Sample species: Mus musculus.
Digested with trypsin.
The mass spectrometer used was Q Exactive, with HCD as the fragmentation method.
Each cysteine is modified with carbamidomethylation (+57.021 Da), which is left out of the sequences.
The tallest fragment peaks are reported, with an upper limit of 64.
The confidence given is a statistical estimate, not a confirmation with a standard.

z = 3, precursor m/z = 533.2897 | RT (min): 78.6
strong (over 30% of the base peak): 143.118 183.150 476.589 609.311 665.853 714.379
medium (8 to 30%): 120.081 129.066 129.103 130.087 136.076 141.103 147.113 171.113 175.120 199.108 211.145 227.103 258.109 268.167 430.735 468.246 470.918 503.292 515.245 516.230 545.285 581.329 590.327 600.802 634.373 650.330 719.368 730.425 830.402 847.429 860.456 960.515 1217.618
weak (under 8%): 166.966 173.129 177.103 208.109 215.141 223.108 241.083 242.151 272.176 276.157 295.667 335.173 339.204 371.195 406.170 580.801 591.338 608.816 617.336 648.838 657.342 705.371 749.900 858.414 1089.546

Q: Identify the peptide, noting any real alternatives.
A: VAPLGAELQESARQ[Deamidated]K
Conf.: high, 99%

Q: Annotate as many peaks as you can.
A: 476.589 -> y13^3+, 609.311 -> y11^2+, 714.379 -> y13^2+, 665.853 -> y12^2+, 183.150 -> int PL-28, 143.118 -> a2, 719.368 -> y6, 171.113 -> b2, 129.103 -> y1-18, 147.113 -> y1, 590.327 -> y5, 847.429 -> y7, 468.246 -> int PLGAE, 211.145 -> int PL, 130.087 -> y1-17, 268.167 -> b3, 581.329 -> int PLGAEL, 258.109 -> int QE, 960.515 -> y8, 1217.618 -> y11, 600.802 -> y11-17^2+, 503.292 -> y4, 545.285 -> y9^2+, 129.066 -> int GA, 830.402 -> y7-17, 339.204 -> int APLG, 580.801 -> y10^2+, 1089.546 -> y9, 371.195 -> int ELQ, 242.151 -> int LQ, 705.371 -> y13-18^2+, 749.900 -> y14^2+, 657.342 -> y12-17^2+, 295.667 -> y5^2+, 276.157 -> y2